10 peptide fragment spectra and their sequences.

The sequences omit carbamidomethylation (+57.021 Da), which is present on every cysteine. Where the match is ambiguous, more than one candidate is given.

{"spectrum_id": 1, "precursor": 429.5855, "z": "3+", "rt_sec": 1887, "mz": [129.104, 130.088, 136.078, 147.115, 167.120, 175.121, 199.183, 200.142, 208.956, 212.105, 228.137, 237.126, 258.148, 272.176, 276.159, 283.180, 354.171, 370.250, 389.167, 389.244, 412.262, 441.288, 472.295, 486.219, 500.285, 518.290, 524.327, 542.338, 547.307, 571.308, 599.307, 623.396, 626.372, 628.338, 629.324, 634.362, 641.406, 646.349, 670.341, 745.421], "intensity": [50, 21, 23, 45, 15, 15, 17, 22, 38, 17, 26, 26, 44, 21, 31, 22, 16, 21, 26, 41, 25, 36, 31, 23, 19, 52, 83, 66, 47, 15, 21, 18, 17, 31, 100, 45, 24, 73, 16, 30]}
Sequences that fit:
#1 KLQATVQELQ[Deamidated]K (99%)
Modified residues: deamidation on Q10
Protein: Coronin-1A (CORO1A, P31146)
Order not fixed by the main ion series: K1-Q3
Peaks accounted for:
| m/z | ion |
|---|---|
| 129.10 | y1-H2O |
| 130.09 | y1-NH3 |
| 147.12 | y1 |
| 200.14 | int VQ-CO |
| 228.14 | int VQ |
| 258.15 | y2-H2O |
| 276.16 | y2 |
| 370.25 | b3 |
| 389.24 | y3 |
| 441.29 | b4 |
| 518.29 | y4 |
| 524.33 | b5-H2O |
| 542.34 | b5 |
| 623.40 | b6-H2O |
| 628.34 | y5-H2O |
| 629.32 | y5-NH3 |
| 641.41 | b6 |
| 646.35 | y5 |
| 745.42 | y6 |

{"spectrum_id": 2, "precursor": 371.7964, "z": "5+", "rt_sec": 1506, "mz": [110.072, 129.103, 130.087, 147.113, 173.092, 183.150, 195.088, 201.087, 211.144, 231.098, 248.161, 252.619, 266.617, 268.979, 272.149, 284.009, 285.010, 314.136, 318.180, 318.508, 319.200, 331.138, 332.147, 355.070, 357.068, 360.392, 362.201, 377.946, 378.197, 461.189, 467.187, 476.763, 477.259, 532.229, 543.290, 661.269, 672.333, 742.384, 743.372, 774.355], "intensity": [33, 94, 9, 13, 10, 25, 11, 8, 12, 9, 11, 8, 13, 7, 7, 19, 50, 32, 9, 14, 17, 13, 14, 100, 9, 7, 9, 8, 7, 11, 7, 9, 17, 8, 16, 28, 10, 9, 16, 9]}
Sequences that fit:
#1 GHHEAEIKPLAQ[Deamidated]SHATK (95%)
Modified residues: deamidation on Q12
Protein: Myoglobin (MB, P02144)
Order not fixed by the main ion series: P9-L10, S13-H14
Peaks accounted for:
| m/z | ion |
|---|---|
| 110.07 | imm(H) |
| 129.10 | y1-H2O |
| 130.09 | y1-NH3 |
| 147.11 | y1 |
| 173.09 | int AT |
| 183.15 | int PL-CO |
| 195.09 | b2 |
| 201.09 | int EA |
| 211.14 | int PL |
| 231.10 | b4^2 |
| 248.16 | y2 |
| 266.62 | b5^2 |
| 272.15 | y5^2 |
| 314.14 | b3-H2O |
| 318.51 | y9^3 |
| 319.20 | y3 |
| 331.14 | b6^2 |
| 332.15 | b3 |
| 360.39 | y16^5 |
| 461.19 | b4 |
| 467.19 | int HEAE |
| 477.26 | y9^2 |
| 532.23 | b5 |
| 543.29 | y5 |
| 661.27 | b6 |
| 672.33 | y6 |
| 743.37 | y7 |
| 774.36 | b7 |

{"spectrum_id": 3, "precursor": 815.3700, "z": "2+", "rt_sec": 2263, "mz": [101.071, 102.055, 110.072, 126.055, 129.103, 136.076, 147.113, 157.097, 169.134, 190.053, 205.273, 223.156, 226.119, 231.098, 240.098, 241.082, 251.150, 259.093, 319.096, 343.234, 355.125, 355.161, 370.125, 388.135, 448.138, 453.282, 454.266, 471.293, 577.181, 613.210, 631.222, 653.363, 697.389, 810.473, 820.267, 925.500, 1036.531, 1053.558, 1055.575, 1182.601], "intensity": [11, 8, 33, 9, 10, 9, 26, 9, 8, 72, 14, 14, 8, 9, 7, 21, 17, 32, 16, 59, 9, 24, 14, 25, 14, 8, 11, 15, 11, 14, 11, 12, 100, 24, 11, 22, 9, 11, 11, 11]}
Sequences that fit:
#1 [Acetyl]-M[Oxidation]EEEQDLPEQPVK (99%)
Modified residues: acetylation on the N-terminus and oxidation on M1
Protein: Protein phosphatase EYA3 (EYA3, Q99504)
Order not fixed by the main ion series: P8-E9, P11-V12
Peaks accounted for:
| m/z | ion |
|---|---|
| 101.07 | imm(Q) |
| 102.06 | imm(E) |
| 129.10 | y1-H2O |
| 147.11 | y1 |
| 190.05 | b1 |
| 226.12 | int QP |
| 231.10 | int EE-CO |
| 241.08 | int EE-H2O |
| 259.09 | int EE |
| 319.10 | b2 |
| 343.23 | y3 |
| 355.16 | int PEQ |
| 370.13 | int EEE-H2O |
| 388.14 | int EEE |
| 448.14 | b3 |
| 453.28 | y4-H2O |
| 454.27 | y4-NH3 |
| 471.29 | y4 |
| 577.18 | b4 |
| 697.39 | y6 |
| 810.47 | y7 |
| 820.27 | b6 |
| 925.50 | y8 |
| 1036.53 | y9-NH3 |
| 1053.56 | y9 |
| 1182.60 | y10 |

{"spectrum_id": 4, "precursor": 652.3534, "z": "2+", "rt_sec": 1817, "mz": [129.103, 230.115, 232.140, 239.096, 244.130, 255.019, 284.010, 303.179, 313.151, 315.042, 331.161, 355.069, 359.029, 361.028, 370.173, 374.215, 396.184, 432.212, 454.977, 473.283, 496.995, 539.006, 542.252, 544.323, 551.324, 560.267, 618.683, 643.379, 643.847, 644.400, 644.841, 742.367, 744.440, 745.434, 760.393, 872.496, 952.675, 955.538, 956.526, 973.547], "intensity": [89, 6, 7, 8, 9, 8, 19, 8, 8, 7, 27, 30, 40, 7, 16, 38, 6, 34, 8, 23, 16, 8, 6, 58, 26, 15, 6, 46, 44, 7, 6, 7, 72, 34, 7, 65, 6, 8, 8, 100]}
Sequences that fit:
#1 SN[Deamidated]KTQTVAVAAGR (99%)
Modified residues: deamidation on N2
Protein: Interleukin-27 receptor subunit alpha (IL27RA, Q6UWB1)
Order not fixed by the main ion series: S1-N2, T6-V7, G12-R13
Peaks accounted for:
| m/z | ion |
|---|---|
| 230.12 | int TQ |
| 232.14 | y2 |
| 244.13 | int N[Deamidated]K |
| 303.18 | y3 |
| 313.15 | b3-H2O |
| 331.16 | b3 |
| 374.22 | y4 |
| 432.21 | b4 |
| 473.28 | y5 |
| 542.25 | b5-H2O |
| 544.32 | y6 |
| 551.32 | y11^2 |
| 560.27 | b5 |
| 643.85 | precursor-NH3^2 |
| 742.37 | b7-H2O |
| 744.44 | y8 |
| 760.39 | b7 |
| 872.50 | y9 |
| 955.54 | y10-H2O |
| 956.53 | y10-NH3 |
| 973.55 | y10 |

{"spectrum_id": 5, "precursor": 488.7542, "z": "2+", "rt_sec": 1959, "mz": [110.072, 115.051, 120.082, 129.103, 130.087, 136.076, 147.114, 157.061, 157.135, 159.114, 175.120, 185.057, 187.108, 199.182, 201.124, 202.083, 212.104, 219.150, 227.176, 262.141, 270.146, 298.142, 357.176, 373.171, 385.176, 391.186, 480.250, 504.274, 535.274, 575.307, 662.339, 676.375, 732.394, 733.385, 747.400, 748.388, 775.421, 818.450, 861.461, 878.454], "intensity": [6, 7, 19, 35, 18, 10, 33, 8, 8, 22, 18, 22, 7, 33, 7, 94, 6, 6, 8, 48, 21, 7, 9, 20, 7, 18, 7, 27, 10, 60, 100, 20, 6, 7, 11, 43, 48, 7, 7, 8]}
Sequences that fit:
#1 SNLSALEDK (99%)
Modified residues: none
Protein: Transport and Golgi organization protein 6 homolog (TANGO6, Q9C0B7)
Order not fixed by the main ion series: S1-N2
Peaks accounted for:
| m/z | ion |
|---|---|
| 129.10 | y1-H2O |
| 130.09 | y1-NH3 |
| 147.11 | y1 |
| 185.06 | b2-NH3 |
| 201.12 | int LS |
| 202.08 | b2 |
| 262.14 | y2 |
| 298.14 | b3-NH3 |
| 373.17 | y3-H2O |
| 385.18 | b4-NH3 |
| 391.19 | y3 |
| 504.27 | y4 |
| 575.31 | y5 |
| 662.34 | y6 |
| 775.42 | y7 |

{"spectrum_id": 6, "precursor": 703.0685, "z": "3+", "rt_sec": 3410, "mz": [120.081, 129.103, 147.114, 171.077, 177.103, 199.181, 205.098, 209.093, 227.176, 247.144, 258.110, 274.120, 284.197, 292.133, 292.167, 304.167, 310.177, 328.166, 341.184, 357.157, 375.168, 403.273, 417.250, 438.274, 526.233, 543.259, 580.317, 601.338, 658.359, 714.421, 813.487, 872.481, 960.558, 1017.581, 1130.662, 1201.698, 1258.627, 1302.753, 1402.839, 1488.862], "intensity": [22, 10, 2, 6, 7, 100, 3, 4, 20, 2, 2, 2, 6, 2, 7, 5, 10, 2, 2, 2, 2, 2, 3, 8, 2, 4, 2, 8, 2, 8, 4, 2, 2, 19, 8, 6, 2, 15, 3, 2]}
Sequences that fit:
#1 IIGFSTSVTALGFVLYKYK (99%)
Modified residues: none
Protein: Amine oxidase [flavin-containing] A (MAOA, P21397)
Order not fixed by the main ion series: F4-T6, S7-V8
Peaks accounted for:
| m/z | ion |
|---|---|
| 120.08 | imm(F) |
| 129.10 | y1-H2O |
| 147.11 | y1 |
| 177.10 | int GF-CO |
| 199.18 | a2 |
| 205.10 | int GF |
| 227.18 | b2 |
| 247.14 | int FV |
| 284.20 | b3 |
| 292.17 | y2-H2O |
| 304.17 | int GFV |
| 310.18 | y2 |
| 417.25 | int LGFV |
| 438.27 | y3 |
| 601.34 | y4 |
| 714.42 | y5 |
| 813.49 | y6 |
| 960.56 | y7 |
| 1017.58 | y8 |
| 1130.66 | y9 |
| 1201.70 | y10 |
| 1302.75 | y11 |
| 1488.86 | y13 |

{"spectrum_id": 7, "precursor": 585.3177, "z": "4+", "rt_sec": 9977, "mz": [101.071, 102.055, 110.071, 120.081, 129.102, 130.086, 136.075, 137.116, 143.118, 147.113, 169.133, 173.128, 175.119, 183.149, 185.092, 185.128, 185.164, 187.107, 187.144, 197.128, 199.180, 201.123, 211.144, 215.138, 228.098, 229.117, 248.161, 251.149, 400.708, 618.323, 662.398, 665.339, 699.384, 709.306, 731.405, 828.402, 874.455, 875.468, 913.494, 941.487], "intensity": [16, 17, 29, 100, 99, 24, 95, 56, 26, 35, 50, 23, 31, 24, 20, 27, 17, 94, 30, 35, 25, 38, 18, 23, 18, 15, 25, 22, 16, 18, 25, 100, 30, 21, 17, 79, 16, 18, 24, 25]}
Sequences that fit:
#1 FVRFDYIPPVNADDLSKITK (90%)
Modified residues: none
Protein: Thrombospondin-2 (THBS2, P35442)
Order not fixed by the main ion series: F1-D5, P8-I18
Peaks accounted for:
| m/z | ion |
|---|---|
| 120.08 | imm(F) |
| 129.10 | y1-H2O |
| 130.09 | y1-NH3 |
| 136.08 | imm(Y) |
| 147.11 | y1 |
| 248.16 | y2 |
| 665.34 | b5 |
| 699.38 | y13^2 |
| 828.40 | b6 |
| 913.49 | a7 |
| 941.49 | b7 |

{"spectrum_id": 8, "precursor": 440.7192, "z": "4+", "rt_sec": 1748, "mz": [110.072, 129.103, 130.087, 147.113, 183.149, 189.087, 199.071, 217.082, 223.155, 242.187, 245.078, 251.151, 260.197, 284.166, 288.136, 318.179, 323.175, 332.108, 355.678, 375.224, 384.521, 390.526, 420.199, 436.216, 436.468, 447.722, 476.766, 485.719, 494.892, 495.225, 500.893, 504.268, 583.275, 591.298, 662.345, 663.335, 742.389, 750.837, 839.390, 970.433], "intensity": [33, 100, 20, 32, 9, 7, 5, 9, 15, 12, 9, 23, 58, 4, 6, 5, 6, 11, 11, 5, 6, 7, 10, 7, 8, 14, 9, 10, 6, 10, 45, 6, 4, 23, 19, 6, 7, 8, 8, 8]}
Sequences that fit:
#1 HLKSEDEMKASEDLK (99%)
Modified residues: none
Protein: Myoglobin (MB, P02144)
Order not fixed by the main ion series: H1-L2, K3-E5, K9-A10
Peaks accounted for:
| m/z | ion |
|---|---|
| 110.07 | imm(H) |
| 129.10 | y1-H2O |
| 130.09 | y1-NH3 |
| 147.11 | y1 |
| 189.09 | int SE-CO |
| 199.07 | int SE-H2O |
| 217.08 | int SE |
| 223.16 | a2 |
| 242.19 | y2-H2O |
| 245.08 | int ED |
| 251.15 | b2 |
| 260.20 | y2 |
| 332.11 | int SED |
| 355.68 | b6^2 |
| 375.22 | y3 |
| 390.53 | b10^3 |
| 420.20 | b7^2 |
| 436.22 | precursor-H2O^4 |
| 436.47 | precursor-H2O^4+i |
| 485.72 | b8^2 |
| 500.89 | b13^3 |
| 504.27 | y4 |
| 583.28 | y10^2 |
| 591.30 | y5 |
| 750.84 | b13^2 |
| 839.39 | b7 |
| 970.43 | b8 |

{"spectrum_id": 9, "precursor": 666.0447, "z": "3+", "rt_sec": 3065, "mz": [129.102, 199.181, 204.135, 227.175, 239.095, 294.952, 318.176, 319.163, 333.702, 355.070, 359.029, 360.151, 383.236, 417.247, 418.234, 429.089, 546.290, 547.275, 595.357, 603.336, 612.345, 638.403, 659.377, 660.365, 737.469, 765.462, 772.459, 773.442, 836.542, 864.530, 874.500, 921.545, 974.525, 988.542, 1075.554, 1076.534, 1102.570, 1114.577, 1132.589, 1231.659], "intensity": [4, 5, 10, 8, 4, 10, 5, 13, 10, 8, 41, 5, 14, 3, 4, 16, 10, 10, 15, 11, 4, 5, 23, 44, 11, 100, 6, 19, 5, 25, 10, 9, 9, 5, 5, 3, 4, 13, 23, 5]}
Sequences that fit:
#1 DRLPLAVVGSNTIIEVN[Deamidated]GK (95%)
Modified residues: deamidation on N17
Protein: Septin-7 (SEPTIN7, Q16181)
Order not fixed by the main ion series: D1-L5, G18-K19
Peaks accounted for:
| m/z | ion |
|---|---|
| 129.10 | y1-H2O |
| 199.18 | int II-CO |
| 204.14 | y2 |
| 227.18 | int II |
| 319.16 | y3 |
| 333.70 | b6^2 |
| 360.15 | int GSNT |
| 383.24 | b7^2 |
| 418.23 | y4 |
| 547.28 | y5 |
| 595.36 | b5 |
| 603.34 | b12-H2O^2 |
| 612.35 | b12^2 |
| 660.37 | y6 |
| 737.47 | a7 |
| 765.46 | b7 |
| 773.44 | y7 |
| 836.54 | a8 |
| 864.53 | b8 |
| 874.50 | y8 |
| 921.55 | b9 |
| 988.54 | y9 |
| 1075.55 | y10 |
| 1114.58 | y11-H2O |
| 1132.59 | y11 |
| 1231.66 | y12 |

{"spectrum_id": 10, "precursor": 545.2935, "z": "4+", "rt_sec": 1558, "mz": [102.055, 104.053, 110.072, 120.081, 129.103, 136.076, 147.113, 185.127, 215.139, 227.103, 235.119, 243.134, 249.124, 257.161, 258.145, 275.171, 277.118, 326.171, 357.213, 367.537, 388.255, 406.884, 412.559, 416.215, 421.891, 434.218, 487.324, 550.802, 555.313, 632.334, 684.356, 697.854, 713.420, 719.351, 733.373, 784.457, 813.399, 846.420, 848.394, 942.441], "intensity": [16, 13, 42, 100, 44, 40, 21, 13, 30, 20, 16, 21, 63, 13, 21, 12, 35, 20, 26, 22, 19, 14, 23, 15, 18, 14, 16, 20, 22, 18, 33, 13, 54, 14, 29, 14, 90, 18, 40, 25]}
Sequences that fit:
#1 KKPHASVGTHGYMAPEVLQK (90%)
Modified residues: none
Order not fixed by the main ion series: P3-G11, P15-E16
Peaks accounted for:
| m/z | ion |
|---|---|
| 102.06 | imm(E) |
| 104.05 | imm(M) |
| 110.07 | imm(H) |
| 129.10 | b2^2 |
| 136.08 | imm(Y) |
| 147.11 | y1 |
| 227.10 | int PE |
| 235.12 | int PH |
| 257.16 | y2-H2O |
| 258.15 | y2-NH3 |
| 275.17 | y2 |
| 326.17 | int PEV |
| 357.21 | y6^2 |
| 367.54 | b11^3 |
| 388.26 | y3 |
| 421.89 | b12^3 |
| 487.32 | y4 |
| 550.80 | b11^2 |
| 632.33 | b12^2 |
| 697.85 | b13^2 |
| 713.42 | y6 |
| 733.37 | b14^2 |
| 784.46 | y7 |
| 846.42 | b16^2 |

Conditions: The specimen is from Homo sapiens. Protein cleavage by trypsin. For these spectra the fragmentation method was HCD.